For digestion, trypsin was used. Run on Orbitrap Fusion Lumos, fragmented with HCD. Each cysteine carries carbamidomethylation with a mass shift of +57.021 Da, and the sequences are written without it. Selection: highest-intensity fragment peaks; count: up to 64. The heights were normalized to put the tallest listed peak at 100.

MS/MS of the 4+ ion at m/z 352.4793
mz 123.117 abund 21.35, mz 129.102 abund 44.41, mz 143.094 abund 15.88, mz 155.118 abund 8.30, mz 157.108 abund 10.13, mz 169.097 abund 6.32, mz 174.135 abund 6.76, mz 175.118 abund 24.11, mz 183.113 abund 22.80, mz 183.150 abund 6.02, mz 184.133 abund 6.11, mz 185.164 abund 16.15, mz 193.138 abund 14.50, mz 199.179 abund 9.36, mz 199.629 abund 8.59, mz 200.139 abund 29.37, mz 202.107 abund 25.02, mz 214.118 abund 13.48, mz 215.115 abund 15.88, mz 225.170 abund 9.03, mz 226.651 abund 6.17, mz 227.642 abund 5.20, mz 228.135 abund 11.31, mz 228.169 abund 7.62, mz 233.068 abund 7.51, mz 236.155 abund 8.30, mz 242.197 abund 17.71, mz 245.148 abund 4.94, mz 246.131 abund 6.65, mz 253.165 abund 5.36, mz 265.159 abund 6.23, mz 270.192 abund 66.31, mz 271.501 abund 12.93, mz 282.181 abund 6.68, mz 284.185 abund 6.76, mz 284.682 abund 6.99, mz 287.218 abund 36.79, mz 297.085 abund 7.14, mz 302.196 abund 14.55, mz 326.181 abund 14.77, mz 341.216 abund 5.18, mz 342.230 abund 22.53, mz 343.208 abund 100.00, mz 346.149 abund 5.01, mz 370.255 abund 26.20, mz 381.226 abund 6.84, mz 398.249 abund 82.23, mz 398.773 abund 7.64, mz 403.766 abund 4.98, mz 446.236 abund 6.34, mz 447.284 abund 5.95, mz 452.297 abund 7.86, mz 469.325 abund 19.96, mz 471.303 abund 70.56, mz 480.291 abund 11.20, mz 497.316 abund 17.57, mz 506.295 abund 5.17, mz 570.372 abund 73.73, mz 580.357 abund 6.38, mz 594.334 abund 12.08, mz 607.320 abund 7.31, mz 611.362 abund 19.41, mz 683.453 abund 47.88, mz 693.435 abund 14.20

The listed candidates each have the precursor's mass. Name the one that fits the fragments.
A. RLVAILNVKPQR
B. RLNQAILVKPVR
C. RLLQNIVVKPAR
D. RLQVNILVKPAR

D, that is, RLQVNILVKPAR.

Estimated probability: 99%
Fragment ions: 175.118 -> y1 +R | 343.208 -> y3 +PA | 471.303 -> y4 +K | 236.155 -> y4(2+) | 570.372 -> y5 +V | 683.453 -> y6 +L | 342.230 -> y6(2+) | 398.773 -> y7(2+) +I | 270.192 -> b2 +RL | 398.249 -> b3 +Q | 199.629 -> b3(2+) | 497.316 -> b4 +V | 611.362 -> b5 +N | 157.108 -> y1-18 | 326.181 -> y3-17 | 227.642 -> y4-17(2+) | 447.284 -> y8-17(2+) | 253.165 -> b2-17 | 381.226 -> b3-17 | 480.291 -> b4-17 | 594.334 -> b5-17 | 242.197 -> a2 | 370.255 -> a3 | 469.325 -> a4 | 169.097 -> PA internal | 200.139 -> QV-28 internal | 214.118 -> VN internal | 228.135 -> QV internal | 228.169 -> VK internal | 341.216 -> LQV internal